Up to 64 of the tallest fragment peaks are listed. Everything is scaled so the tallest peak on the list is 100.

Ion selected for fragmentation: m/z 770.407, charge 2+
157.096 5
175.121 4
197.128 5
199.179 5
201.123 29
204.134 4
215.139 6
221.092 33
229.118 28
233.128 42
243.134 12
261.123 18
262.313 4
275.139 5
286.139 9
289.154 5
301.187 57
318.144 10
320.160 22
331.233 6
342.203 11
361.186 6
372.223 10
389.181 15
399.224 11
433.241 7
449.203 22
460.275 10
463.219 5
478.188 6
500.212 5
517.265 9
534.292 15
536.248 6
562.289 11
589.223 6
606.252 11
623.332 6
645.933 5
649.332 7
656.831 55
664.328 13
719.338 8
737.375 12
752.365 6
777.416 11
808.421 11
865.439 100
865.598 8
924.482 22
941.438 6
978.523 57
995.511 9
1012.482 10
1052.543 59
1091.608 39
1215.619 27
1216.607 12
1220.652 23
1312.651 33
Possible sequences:
* YGVELIGANYEAIK [0.99]
Explained intensity: 39%; Cleavages seen: 10 of 13; Measured neutral mass: 1538.799 Da; Residues the ladder does not order: Y1-G2, A12-K14
Peaks accounted for: 221.092 b2, 286.139 internal-GVE, 320.160 b3, 331.233 y3, 342.203 internal-VEL, 399.224 internal-GVEL, 449.203 b4, 460.275 y4, 534.292 a5, 562.289 b5, 623.332 y5, 737.375 y6, 808.421 y7, 865.439 y8, 978.523 y9, 1091.608 y10, 1220.652 y11

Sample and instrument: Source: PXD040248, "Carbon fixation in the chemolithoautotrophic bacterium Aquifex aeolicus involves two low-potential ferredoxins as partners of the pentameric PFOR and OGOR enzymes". Taxon: Aquifex aeolicus. Experimental condition: strain: VF5; material: cells; medium: SME mineral medium with H2/CO2 and thiosulfate; time: late exponential phase; extract: soluble fraction. The peptides come from proteins digested with trypsin. The fragmentation method was HCD, and the measurements were made on Q Exactive.